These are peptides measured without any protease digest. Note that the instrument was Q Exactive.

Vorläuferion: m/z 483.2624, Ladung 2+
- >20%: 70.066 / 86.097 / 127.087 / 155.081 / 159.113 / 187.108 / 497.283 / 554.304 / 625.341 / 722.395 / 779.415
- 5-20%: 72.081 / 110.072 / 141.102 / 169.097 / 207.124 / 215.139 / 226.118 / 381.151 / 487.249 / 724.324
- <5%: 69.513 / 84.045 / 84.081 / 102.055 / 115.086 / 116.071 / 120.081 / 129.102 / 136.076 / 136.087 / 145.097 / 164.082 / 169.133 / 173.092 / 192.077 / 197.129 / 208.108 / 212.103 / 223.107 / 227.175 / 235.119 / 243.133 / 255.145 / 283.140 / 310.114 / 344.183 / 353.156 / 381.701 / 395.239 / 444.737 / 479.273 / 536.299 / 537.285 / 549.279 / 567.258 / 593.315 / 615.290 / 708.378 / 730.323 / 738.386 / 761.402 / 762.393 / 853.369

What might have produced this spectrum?
SVGPAGPRGPA (confident, 99%)

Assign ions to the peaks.
y5 497.283
y6 554.304
y7 625.341
b2 187.108
b8 722.395
b9 779.415
b2-18 169.097
b3-18 226.118
b9-18 761.402
b9-17 762.393
b9-17^2 381.701
a2 159.113
internal GP-28 127.087
internal GP 155.081
internal GPAG 283.140
internal PAGPR 479.273
imm(P) 70.066
imm(V) 72.081

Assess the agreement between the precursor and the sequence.
The m/z should be 483.2618 in theory, so the error is +1.3 ppm.

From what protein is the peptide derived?
Collagen alpha-2(I) chain (COL1A2, P08123), residues 1046 to 1056.

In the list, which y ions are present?
y5, y6 and y7.

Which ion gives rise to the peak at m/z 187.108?
m/z 187.108, ion b2, the first 2 residues (SV), charge 1+.